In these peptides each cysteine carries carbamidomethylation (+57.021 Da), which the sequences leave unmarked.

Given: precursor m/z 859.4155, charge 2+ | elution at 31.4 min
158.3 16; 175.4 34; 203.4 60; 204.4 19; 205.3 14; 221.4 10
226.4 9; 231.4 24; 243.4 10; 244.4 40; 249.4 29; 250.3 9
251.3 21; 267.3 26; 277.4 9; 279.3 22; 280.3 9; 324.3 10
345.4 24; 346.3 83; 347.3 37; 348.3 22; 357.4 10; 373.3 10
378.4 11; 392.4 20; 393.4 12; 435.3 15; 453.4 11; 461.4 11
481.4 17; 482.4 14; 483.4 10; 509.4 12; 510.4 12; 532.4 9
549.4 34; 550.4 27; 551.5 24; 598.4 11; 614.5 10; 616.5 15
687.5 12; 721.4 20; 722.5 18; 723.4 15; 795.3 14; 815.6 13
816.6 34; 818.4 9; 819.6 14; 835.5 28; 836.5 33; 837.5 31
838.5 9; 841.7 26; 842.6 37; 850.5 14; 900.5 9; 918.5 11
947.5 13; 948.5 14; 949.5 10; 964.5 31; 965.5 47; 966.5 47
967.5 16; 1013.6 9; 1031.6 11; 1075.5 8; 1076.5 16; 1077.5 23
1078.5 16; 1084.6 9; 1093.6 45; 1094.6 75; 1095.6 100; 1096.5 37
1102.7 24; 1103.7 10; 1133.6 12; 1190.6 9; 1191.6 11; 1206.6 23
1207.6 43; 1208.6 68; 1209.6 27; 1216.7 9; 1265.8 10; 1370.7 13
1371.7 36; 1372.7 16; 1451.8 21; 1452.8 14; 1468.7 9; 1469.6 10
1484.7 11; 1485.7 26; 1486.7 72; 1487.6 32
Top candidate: EHGEYSTNIAMQLPK
Est. probability: 90%
Modifications: none
Molecular formula: C74H116N20O25S
Theoretical neutral mass: 1716.8141 Da
Matched intensity: 10%
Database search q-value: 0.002
Stretches of unproven order: E1-H2, G3-E4, S6-N8, M11-Q12, P14-K15
Peak identities:
244.4  y2+
357.4  y3+
453.4  b4+
616.5  y5+
687.5  y6+
850.5  prec-H2O++
918.5  b8+
1031.6  b9+
1084.6  y10-H2O+ or b10-H2O+
1102.7  y10+
1103.7  y10+ iso1
1265.8  y11+
1451.8  y13+
1452.8  y13+ iso1

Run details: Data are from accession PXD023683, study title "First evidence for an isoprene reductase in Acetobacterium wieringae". Conditions of this sample: organism: enrichment culture (Acetobacterium wieringae and Comamonas sp.); material: cells; medium: H2/bicarbonate minimal medium; treatment: isoprene; time: 10 days. Enzymatic digestion was performed using trypsin. MS2 spectra: HCD, acquired on Orbitrap Fusion Lumos. MS2 resolution: low (0.5 m/z tolerance).